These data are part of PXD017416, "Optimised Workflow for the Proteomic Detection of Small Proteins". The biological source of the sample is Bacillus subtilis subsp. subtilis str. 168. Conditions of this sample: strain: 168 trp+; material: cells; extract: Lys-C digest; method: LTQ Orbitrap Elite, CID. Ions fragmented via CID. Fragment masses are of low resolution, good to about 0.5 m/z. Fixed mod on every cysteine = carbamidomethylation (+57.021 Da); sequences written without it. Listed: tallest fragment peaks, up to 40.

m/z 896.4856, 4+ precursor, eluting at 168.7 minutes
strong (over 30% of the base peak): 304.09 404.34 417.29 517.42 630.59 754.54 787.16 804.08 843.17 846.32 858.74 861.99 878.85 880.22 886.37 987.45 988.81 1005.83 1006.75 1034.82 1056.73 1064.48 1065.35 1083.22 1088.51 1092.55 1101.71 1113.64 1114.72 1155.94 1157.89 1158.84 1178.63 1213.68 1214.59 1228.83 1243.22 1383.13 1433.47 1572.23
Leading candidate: [+43.0058]-EMLPIVDKPTIQYIIEEAVEAGIEDIIIVTGK [0.20]; EMLPIVDK[+43.0058]PTIQYIIEEAVEAGIEDIIIVTGK [0.05]; something unlisted [0.75]
The fragments leave the site open.
Precursor neutral mass: 3581.913 Da
Ion assignments for the first candidate:
- y11, 1157.89
- y9, 987.45
- y29+++, 1056.73
- y11 M+1, 1158.84
- b21++, 1213.68
- y6, 630.59
- y12, 1228.83
- b2, 304.09
- y20++, 1088.51
- b18++, 1064.48
- y5, 517.42
- y4, 404.34
- b19++, 1113.64
- y8, 858.74
- b3, 417.29
- b14++, 843.17